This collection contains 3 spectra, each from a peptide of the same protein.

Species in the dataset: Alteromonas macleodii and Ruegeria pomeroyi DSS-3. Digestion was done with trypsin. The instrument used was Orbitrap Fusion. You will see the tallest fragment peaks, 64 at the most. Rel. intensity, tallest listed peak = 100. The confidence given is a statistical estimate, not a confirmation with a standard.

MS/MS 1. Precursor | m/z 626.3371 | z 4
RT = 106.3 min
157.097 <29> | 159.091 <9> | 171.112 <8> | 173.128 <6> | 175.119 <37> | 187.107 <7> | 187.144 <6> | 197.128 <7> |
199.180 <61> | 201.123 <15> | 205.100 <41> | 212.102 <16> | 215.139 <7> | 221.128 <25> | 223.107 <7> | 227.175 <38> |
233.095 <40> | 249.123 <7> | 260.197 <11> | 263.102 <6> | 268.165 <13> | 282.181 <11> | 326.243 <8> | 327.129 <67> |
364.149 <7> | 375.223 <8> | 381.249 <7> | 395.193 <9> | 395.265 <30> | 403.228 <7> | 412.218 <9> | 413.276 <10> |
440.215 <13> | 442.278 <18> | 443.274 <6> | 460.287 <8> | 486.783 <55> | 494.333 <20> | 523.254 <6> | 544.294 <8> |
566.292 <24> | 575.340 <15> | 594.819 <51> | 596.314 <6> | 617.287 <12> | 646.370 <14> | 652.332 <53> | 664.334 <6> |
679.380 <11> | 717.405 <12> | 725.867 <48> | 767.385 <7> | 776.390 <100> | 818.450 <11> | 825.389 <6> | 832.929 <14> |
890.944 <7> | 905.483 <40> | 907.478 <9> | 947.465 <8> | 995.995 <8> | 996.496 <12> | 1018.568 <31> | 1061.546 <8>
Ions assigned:
175.12	y1 +R
442.28	y4 +PGL
486.78	y9++
544.29	y10++ +D
594.82	y11++ +T
652.33	y12++ +D
725.87	y13++ +F
776.39	y14++ +T
832.93	y15++ +I
947.47	y17++ +ND
996.00	y18++ +P
664.33	y18+++
227.18	b2 +LI
326.24	b3 +V
413.28	b4 +S
767.39	y14-H2O++
395.27	b4-H2O
494.33	b5-H2O
199.18	a2
171.11	int GL
173.13	int TV-CO
187.11	int VS
187.14	int IT-CO
197.13	int VP
201.12	int TV
212.10	int PN
215.14	int IT
221.13	int TF-CO
249.12	int TF
263.10	int FD
268.17	int PGL
327.13	int PND
364.15	int TFD
440.22	int PNDI
996.50	y18++ isotope
Best candidate: LIVSVPNDITFDTDSSTVRPGLR (firm, 99%)

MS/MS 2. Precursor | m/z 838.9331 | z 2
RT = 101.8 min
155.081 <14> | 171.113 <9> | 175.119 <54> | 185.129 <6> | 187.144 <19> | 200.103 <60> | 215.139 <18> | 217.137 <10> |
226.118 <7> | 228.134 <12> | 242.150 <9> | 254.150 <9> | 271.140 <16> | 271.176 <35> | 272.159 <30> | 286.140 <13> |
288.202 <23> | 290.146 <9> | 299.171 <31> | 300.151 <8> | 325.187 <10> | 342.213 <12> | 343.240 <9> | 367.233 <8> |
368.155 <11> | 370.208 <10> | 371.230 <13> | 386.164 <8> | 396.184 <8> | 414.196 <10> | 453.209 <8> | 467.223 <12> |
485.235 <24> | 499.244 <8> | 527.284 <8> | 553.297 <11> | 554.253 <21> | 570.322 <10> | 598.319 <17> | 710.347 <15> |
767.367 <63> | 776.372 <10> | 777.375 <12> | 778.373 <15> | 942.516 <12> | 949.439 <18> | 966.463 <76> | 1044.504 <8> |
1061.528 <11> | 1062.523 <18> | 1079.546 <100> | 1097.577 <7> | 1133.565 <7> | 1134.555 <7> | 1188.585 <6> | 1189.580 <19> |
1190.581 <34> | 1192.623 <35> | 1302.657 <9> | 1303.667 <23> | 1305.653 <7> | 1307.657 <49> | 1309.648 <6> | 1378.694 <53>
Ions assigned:
175.12	y1 +R
290.15	y2 +D
453.21	y3 +Y
554.25	y4 +T
710.35	y6 +GV
767.37	y7 +G
966.46	y9 +QA
1079.55	y10 +L
1192.62	y11 +I
1307.66	y12 +D
1378.69	y13 +A
200.10	b3 +AGA
299.17	b4 +V
370.21	b5 +A
485.24	b6 +D
598.32	b7 +I
949.44	y9-NH3
1061.53	y10-H2O
1062.52	y10-NH3
467.22	b6-H2O
271.18	a4
342.21	a5
570.32	a7
171.11	int AV
228.13	int GAV
242.15	int LQ
286.14	int VAD
Best candidate: AGAVADILQAGGVTYDR (firm, 99%)

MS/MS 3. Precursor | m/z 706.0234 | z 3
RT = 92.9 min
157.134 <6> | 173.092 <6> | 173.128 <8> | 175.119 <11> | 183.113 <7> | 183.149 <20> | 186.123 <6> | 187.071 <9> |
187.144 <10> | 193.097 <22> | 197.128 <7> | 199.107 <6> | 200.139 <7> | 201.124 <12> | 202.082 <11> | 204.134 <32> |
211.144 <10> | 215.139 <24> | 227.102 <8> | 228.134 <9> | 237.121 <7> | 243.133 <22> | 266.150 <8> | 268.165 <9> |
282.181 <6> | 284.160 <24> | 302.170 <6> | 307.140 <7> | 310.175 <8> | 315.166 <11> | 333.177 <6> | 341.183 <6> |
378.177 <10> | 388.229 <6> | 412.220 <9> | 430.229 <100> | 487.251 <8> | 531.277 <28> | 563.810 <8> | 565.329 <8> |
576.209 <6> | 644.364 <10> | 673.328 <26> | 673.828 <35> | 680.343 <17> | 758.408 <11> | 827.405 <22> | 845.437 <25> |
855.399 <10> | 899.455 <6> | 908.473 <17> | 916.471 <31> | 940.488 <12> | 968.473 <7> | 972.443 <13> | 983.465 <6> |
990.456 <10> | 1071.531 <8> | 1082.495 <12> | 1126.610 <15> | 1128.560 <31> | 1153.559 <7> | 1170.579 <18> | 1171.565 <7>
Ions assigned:
204.13	y2 +GK
333.18	y3 +E
430.23	y4 +P
531.28	y5 +T
644.36	y6 +L
758.41	y7 +N
845.44	y8 +S
916.47	y9 +A
1126.61	y11 +PI
563.81	y11++
201.12	b2 +IS
302.17	b3 +T
990.46	b10
186.12	y2-H2O
315.17	y3-H2O
412.22	y4-H2O
899.46	y9-NH3
183.11	b2-H2O
284.16	b3-H2O
972.44	b10-H2O
173.13	a2
183.15	int PI-CO
187.07	int GE
187.14	int TL-CO
197.13	int TL-H2O
199.11	int TP
200.14	int NL-CO
202.08	int NS
211.14	int PI
215.14	int TL
227.10	int PE
228.13	int NL
282.18	int PIA
Best candidate: ISTLGMGENSPIASNLTPEGK (firm, 99%)
Likely co-fragmented peptide: IETELFYEGGVR (2+, m/z 706.85): y1 175.12, b2 243.13, y4 388.23, y7 827.41, y8 940.49, y10 1170.58

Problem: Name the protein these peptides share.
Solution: OmpA domain protein (SPO3576, Q5LMI7, Ruegeria pomeroyi).

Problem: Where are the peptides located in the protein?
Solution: LIVSVPNDITFDTDSSTVRPGLR (107-129), AGAVADILQAGGVTYDR (170-186), ISTLGMGENSPIASNLTPEGK (187-207).

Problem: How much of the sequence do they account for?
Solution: Sequence coverage is 28% (61 of 221 residues).